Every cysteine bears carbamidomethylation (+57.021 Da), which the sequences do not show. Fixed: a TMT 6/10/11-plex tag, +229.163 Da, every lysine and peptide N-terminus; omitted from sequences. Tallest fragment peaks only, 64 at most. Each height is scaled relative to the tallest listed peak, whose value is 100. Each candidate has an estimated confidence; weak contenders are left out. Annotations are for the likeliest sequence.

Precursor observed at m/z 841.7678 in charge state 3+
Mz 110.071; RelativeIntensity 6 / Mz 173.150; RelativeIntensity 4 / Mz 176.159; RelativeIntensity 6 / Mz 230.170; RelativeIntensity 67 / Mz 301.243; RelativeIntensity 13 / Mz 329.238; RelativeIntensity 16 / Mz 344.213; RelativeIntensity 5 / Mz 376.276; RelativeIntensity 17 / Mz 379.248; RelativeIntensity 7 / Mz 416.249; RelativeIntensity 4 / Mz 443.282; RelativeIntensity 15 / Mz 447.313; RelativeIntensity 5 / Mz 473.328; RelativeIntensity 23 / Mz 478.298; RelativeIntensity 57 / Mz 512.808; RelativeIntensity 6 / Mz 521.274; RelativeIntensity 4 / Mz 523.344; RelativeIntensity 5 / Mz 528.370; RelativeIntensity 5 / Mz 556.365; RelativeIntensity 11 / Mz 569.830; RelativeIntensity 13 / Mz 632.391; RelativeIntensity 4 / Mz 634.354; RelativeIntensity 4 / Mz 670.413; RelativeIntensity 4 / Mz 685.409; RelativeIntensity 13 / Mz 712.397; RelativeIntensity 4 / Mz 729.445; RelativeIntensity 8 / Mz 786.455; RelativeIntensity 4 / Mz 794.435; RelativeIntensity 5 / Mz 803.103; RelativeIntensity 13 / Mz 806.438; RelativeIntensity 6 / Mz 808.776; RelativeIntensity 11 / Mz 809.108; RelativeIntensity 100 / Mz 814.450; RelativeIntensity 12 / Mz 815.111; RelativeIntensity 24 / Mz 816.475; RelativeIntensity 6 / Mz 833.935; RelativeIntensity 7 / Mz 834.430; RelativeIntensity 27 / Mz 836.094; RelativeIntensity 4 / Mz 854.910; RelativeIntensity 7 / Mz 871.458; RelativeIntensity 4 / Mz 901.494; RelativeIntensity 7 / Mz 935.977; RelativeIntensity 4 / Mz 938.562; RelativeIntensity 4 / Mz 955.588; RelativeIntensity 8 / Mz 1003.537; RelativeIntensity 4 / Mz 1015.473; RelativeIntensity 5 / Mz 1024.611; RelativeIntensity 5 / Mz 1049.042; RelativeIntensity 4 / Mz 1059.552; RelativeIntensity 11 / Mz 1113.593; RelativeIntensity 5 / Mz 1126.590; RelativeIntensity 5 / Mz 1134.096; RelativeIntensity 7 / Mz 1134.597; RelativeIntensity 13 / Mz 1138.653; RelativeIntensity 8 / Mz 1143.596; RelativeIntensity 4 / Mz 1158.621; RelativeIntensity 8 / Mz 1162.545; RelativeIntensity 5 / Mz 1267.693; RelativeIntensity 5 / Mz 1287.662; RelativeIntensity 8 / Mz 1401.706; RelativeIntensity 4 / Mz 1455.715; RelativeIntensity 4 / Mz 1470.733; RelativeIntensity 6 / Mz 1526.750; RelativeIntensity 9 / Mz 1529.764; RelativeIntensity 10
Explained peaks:
809.108 → precursor-H3PO4 3+
230.170 → whole tag
478.298 → y7 2+
473.328 → y2
376.276 → y1
329.238 → b1
443.282 → b2
685.409 → b4
569.830 → y9-H3PO4 2+
301.243 → a1
814.450 → b5
1059.552 → b8
556.365 → b3
1287.662 → b10
1158.621 → b9
955.588 → y7
1138.653 → y9-H3PO4
379.248 → y5 2+
512.808 → y8-H3PO4 2+
1470.733 → b12-H3PO4
806.438 → y14-H3PO4 2+
528.370 → a3
1267.693 → y10-H3PO4
1024.611 → y8-H3PO4
712.397 → y12-H3PO4 2+
1049.042 → y18-H3PO4 2+
634.354 → y10-H3PO4 2+
836.094 → precursor-NH3 3+
1401.706 → b11
786.455 → a5
938.562 → y7-NH3
Rank 1: VNLEESTGVENS[Phospho]PTGARPK
Certainty: secure, 99%
Other contenders: n/a
Modified residues: phosphorylation on S12
Formula: C98[13C]8H178N27[15N]2O39P
Calculated monoisotopic mass: 2522.2783 Da
Precursor error: +1.3 ppm
Intensity explained: 66%
Backbone bonds with an ion: 13 of 18
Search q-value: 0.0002
Organism: Rattus norvegicus

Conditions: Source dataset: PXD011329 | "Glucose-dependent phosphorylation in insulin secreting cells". This sample is of Rattus norvegicus origin. RIPA lysis, TCEP reduction, iodoacetamide alkylation, methanol/chloroform precipitation, trypsin/LysC digestion, TMT10plex labelling and pooling, TiO2 phosphopeptide enrichment; nano RP-LC MS/MS on an LTQ Orbitrap Elite with C18 PepMap columns. The sample: strain: INS-1E; material: cell lysate; medium: Krebs-Ringer bicarbonate HEPES buffer; extract: TiO2 phosphopeptide-enriched; multiplexed conditions: high glucose 16.7 mM and low glucose 2.5 mM at 5, 30 and 60 min. The digesting enzyme was trypsin. Run on LTQ Orbitrap Elite.